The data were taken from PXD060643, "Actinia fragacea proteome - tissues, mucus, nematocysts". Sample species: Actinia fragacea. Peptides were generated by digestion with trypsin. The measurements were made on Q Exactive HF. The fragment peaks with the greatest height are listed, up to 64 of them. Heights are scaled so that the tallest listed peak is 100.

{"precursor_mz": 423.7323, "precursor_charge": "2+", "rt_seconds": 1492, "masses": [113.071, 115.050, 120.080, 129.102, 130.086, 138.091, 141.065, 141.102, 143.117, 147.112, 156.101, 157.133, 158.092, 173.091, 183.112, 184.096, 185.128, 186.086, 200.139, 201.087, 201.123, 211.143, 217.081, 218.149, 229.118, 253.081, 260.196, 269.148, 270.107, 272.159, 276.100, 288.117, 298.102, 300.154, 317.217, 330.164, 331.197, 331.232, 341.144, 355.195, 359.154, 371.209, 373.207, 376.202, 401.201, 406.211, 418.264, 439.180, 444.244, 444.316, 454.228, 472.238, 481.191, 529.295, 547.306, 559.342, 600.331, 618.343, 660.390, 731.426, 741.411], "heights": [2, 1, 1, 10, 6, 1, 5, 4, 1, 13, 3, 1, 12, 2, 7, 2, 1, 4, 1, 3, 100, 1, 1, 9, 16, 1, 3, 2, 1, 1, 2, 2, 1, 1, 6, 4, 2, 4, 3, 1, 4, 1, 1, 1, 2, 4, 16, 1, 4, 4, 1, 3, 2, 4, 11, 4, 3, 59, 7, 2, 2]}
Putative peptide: DLAETGLK
Confidence: very high
Close rivals: none
Calculated mass: 845.4494 Da
Bond coverage: 7 of 7
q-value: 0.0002
Protein: Filamin-A-like (LOC116305872, A0A6P8IWE9)
Precursor neutral mass: 845.450 Da
Peaks accounted for: y1 (147.112), y2 (260.196), y3 (317.217), y4 (418.264), y5 (547.306), y6 (618.343), y7 (731.426), b2 (229.118), b3 (300.154), y1-H2O (129.102), y1-NH3 (130.086), y5-H2O (529.295), y6-H2O (600.331), a2 (201.123), a3 (272.159), LA-CO internal (157.133), AE-CO internal (173.091), LA internal (185.128), AE internal (201.087), ETG-H2O internal (270.107), ETG internal (288.117), AETG internal (359.154), ETGL internal (401.201)